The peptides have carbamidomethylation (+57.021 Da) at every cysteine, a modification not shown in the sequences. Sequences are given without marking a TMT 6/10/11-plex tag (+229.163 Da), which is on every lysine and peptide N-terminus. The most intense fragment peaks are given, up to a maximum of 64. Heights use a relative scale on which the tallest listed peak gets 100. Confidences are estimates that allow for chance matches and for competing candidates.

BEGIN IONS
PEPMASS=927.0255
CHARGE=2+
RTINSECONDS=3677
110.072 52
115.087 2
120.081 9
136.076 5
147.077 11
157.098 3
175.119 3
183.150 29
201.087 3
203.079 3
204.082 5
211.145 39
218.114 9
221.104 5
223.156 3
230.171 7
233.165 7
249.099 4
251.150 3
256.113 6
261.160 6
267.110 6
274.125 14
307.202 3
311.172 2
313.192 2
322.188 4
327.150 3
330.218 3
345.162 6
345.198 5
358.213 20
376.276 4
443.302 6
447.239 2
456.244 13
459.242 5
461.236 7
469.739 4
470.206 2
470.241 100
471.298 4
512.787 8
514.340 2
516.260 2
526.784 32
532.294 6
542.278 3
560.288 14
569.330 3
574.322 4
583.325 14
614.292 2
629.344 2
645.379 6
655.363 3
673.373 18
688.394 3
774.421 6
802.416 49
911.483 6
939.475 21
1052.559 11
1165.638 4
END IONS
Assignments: y1 at 147.077, y2 at 218.114, b1 at 345.198, b2 at 459.242, b3 at 560.288, b4 at 673.373, b5 at 802.416, b6 at 939.475, b7 at 1052.559, b7++ at 526.784, b8 at 1165.638, b8++ at 583.325, y2-NH3 at 201.087, y4-NH3 at 461.236, y5-NH3 at 574.322, b3-H2O at 542.278, b4-H2O at 655.363, a3 at 532.294, a4 at 645.379, a5 at 774.421, a6 at 911.483, internal LP-CO at 183.150, internal LP at 211.145, internal HL-CO at 223.156, internal LF-CO at 233.165, internal EH-H2O at 249.099, internal HL at 251.150, internal LF at 261.160, internal EH at 267.110, internal PLF at 358.213, internal LPLF at 471.298, immonium H at 110.072, immonium F at 120.081, tag ion at 230.171
Best candidate: DNTIEHLLPLFLAQ, high
PTMs: only the fixed ones
Formula: C83[13C]4H138N19[15N]O24
Calculated mass: 1852.0297 Da
Error: +3.6 ppm
Matched intensity: 66%
Backbone bonds with an ion: 10 of 13
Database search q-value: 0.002
From protein: Serine/threonine-protein phosphatase 2A 65 kDa regulatory subunit A alpha isoform (Ppp2r1a, Q76MZ3)
Residues: 359-372
Taxon: Mus musculus
Measured neutral mass: 1852.036 Da
Peptide ends: one end was not made by the enzyme

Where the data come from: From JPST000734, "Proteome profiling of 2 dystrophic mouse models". Material from Mus musculus was analysed. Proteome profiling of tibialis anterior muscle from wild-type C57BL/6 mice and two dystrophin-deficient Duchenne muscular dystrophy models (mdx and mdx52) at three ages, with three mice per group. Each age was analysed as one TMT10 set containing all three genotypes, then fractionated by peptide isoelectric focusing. Experimental condition: strain: C57BL/6 background; material: tibialis anterior muscle; health: mixed: healthy and Duchenne muscular dystrophy models; time: 80 weeks of age; multiplexed genotypes: wild type, mdx, mdx52 (3 mice each); fraction: IEF fraction 27. Proteins were subjected to digestion with trypsin. Fragmentation was carried out by HCD, with Q Exactive as the instrument.